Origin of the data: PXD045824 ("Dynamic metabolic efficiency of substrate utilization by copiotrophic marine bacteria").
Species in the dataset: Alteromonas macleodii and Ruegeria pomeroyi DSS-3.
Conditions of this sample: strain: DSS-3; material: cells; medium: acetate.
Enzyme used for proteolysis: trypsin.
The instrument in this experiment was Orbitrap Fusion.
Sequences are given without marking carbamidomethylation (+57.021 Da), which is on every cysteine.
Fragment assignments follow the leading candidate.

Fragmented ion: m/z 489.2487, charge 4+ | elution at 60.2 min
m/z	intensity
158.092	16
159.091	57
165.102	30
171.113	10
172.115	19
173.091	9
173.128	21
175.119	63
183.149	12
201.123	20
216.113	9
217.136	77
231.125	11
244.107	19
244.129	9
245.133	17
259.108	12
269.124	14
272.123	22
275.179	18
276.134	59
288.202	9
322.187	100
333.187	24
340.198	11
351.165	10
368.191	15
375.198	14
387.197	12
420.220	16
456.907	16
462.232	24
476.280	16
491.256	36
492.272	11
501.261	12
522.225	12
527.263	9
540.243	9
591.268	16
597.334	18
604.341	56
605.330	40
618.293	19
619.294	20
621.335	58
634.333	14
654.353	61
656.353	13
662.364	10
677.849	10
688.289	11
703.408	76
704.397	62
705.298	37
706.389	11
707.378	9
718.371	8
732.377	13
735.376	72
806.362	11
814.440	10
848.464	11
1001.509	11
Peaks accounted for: y1+ +R 175.119, y3+ +GT 333.187, y4+ +E 462.232, y5+ +E 591.268, y7+ +TN 806.362, y1-NH3+ 158.092, y6-NH3+ 688.289, imm W 159.091
Peptide candidates:
1) TKHPIVATNWTNEEGTR: 0.90
Formula: C84H132N26O28
Calculated monoisotopic mass: 1952.9704 Da
Explained intensity: 14%
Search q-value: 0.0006
From protein: Amidase, hydantoinase/carbamoylase family (SPO1781, Q5LSI7)
Measured neutral mass: 1952.966 Da
Residues whose order the peaks leave open: T1-W10, T11-N12, G15-T16